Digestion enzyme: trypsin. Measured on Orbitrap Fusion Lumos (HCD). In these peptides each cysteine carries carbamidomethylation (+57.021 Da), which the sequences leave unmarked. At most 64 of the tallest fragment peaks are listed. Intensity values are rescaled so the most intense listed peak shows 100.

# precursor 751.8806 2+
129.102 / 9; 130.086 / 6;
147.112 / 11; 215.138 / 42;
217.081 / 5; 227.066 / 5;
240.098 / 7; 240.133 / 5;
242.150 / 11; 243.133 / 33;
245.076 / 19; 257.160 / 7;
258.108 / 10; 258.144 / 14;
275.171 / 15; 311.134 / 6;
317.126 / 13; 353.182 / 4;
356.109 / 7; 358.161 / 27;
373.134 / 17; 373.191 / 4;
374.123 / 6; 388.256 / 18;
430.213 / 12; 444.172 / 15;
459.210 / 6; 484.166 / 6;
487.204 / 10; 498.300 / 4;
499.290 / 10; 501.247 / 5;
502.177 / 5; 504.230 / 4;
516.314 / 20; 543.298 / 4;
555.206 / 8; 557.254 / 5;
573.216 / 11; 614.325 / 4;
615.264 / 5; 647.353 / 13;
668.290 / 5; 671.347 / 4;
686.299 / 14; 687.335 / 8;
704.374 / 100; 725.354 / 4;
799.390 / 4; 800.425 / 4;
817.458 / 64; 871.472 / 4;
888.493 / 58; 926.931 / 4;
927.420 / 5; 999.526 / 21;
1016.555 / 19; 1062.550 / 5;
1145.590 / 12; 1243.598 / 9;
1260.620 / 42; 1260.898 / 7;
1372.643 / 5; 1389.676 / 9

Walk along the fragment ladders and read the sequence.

The precursor has m/z 751.8806 and charge 2+, which gives a neutral mass of 1501.747 Da.

From the C-terminus, the y series, with water plus one proton (19.018) as its origin:
y1 147.112: +128.094 = K
y2 275.171: +128.059 = Q
y3 388.256: +113.085 = L/I
y4 516.314: +128.058 = Q
y5 647.353: +131.039 = M
y6 704.374: +57.021 = G
y7 817.458: +113.084 = L/I
y8 888.493: +71.035 = A
y9 1016.555: +128.062 = Q
y10 1145.590: +129.035 = E
y11 1260.620: +115.030 = D
y12 1389.676: +129.056 = E
The last y ion falls 113.08 short of MH+, which corresponds to L/I

The b series goes from the N-terminus, and its starting value is a proton (1.007):
b2 243.133: +242.126 = maybe E + L/I, or K + N; order not shown
b3 358.161: +115.028 = D
b4 487.204: +129.043 = E
b5 615.264: +128.060 = Q
b6 686.299: +71.035 = A
b7 799.390: +113.091 = L/I

The sequence assigned to this spectrum is IEDEQALGMQLQK, and its computed mass is 1501.745 Da. The mass differences alone cannot distinguish L from I.

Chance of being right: 0.99
Peak assignments: y1-H2O 129.102, y1-NH3 130.086, y1 147.112, a2 215.138, int. ED-CO 217.081, int. ED-H2O 227.066, int. EQ-H2O 240.098, int. QL 242.150, b2 243.133, int. ED 245.076, y2-H2O 257.160, int. EQ 258.108, y2-NH3 258.144, y2 275.171, int. GMQ 317.126, b3 358.161, int. DEQ 373.134, int. MQL 373.191, y3 388.256, int. LGMQ 430.213, int. DEQA 444.172, a4 459.210, b4 487.204, y4-H2O 498.300, y4-NH3 499.290, int. MQLQ 501.247, int. EDEQ 502.177, y4 516.314, b5 615.264, y5 647.353, b6-H2O 668.290, b6 686.299, y6 704.374, b7 799.390, y7-NH3 800.425, y7 817.458, y8-NH3 871.472, y8 888.493, y9-NH3 999.526, y9 1016.555, y10 1145.590, y11-NH3 1243.598, y11 1260.620, y12-NH3 1372.643, y12 1389.676